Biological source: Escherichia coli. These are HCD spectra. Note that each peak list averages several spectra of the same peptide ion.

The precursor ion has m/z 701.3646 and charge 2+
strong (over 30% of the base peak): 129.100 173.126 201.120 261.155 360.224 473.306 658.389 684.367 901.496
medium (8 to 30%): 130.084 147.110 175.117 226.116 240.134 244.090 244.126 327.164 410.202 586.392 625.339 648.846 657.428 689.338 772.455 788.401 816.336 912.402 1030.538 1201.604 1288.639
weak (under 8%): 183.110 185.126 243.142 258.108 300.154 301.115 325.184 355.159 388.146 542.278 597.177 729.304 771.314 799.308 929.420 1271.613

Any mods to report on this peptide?
No modifications to list.

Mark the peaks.
y1 +K at 147.110, y2 +N at 261.155, y3 +V at 360.224, y4 +L at 473.306, y5 +L at 586.392, y6 +A at 657.428, y7 +D at 772.455, y8 +E at 901.496, y9 +E at 1030.538, y11 +GN at 1201.604, y12 +S at 1288.639, b2 +IS at 201.120, b8 at 816.336, b9 +L at 929.420, y1-18 at 129.100, y1-17 at 130.084, y2-18 at 243.142, y2-17 at 244.126, y12-17 at 1271.613, b2-18 at 183.110, b3-18 at 240.134, b4-17 at 355.159, b8-17 at 799.308, a2 at 173.126, internal AL at 185.126, internal NE at 244.090, internal DAL at 300.154, internal GNE at 301.115, internal SGNE at 388.146

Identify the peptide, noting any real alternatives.
ISGNEEDALLVNK
Reliability: secure, 99%
Not ruled out: nothing close